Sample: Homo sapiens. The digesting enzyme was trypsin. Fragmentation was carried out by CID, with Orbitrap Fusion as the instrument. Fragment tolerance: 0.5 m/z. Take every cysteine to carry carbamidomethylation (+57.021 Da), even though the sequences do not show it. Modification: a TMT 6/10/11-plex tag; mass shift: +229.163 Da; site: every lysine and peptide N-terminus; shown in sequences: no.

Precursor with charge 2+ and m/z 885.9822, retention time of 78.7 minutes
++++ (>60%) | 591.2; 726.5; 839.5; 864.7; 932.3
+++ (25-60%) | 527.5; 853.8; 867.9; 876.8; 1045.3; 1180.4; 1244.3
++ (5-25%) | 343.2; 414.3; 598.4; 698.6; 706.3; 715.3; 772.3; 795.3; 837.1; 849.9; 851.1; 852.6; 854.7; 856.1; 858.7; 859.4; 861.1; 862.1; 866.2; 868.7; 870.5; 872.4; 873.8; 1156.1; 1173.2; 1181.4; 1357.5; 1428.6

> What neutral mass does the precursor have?
(m/z − 1.00728) × 2 = 1769.950 Da.

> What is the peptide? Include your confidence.
LALAQLPEDGSQGSR
Match probability: 99%

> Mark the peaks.
591.2: y6; 706.3: y7; 932.3: y9; 1045.3: y10; 1244.3: y12; 1357.5: y13; 1428.6: y14; 715.3: y14^2+; 343.2: b1; 414.3: b2; 527.5: b3; 598.4: b4; 726.5: b5; 839.5: b6; 1180.4: b9; 876.8: prec-H2O^2+; 1181.4: b9 isotope

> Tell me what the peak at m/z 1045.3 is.
m/z 1045.3 is y10: the last 10 residues (LPEDGSQGSR), charge 1+.

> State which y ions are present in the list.
y6, y7, y9, y10, y12, y13 and y14.